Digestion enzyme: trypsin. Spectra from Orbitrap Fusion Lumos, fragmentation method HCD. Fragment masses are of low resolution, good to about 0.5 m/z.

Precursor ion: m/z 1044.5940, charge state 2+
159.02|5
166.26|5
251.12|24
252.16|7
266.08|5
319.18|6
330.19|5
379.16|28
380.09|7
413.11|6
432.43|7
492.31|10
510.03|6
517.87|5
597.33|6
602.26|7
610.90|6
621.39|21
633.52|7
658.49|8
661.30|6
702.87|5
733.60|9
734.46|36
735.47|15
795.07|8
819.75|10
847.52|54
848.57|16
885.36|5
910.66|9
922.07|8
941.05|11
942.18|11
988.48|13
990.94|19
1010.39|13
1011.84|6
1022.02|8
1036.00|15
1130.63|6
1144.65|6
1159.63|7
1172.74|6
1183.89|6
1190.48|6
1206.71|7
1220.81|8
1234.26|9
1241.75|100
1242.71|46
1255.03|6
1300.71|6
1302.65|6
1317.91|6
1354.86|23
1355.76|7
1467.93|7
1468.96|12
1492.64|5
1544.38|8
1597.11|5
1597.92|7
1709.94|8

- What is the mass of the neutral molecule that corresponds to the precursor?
  The value is 2087.173 Da, the product of (m/z − 1.00728) and 2.

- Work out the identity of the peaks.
  y3 +SGR at 319.18; y4 +I at 432.43; y6 +AV at 602.26; y11 at 1144.65; y12 +P at 1241.75; y13 +I at 1354.86; y14 +L at 1467.93; y16 +IE at 1709.94; y18++ +HQ at 988.48; b2 +IH at 251.12; b3 +Q at 379.16; b4 +I at 492.31; b5 +E at 621.39; b6 +L at 734.46; b7 +I at 847.52; y17-H2O++ at 910.66; b13-H2O at 1468.96; b3 13C at 380.09; b6 13C at 735.47; b7 13C at 848.57; y12 13C at 1242.71; y13 13C at 1355.76

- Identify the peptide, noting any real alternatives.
  IHQIELIPSDQLVAVISGR
Certainty: firm

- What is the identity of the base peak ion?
  m/z: 1241.75 | Ion: y12 | Description: the last 12 residues (PSDQLVAVISGR), charge 1+

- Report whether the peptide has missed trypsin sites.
  Missed cleavages: none.

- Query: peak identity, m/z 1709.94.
  Ion: y16. m/z: 1709.94. Corresponds to the last 16 residues (IELIPSDQLVAVISGR), charge 1+.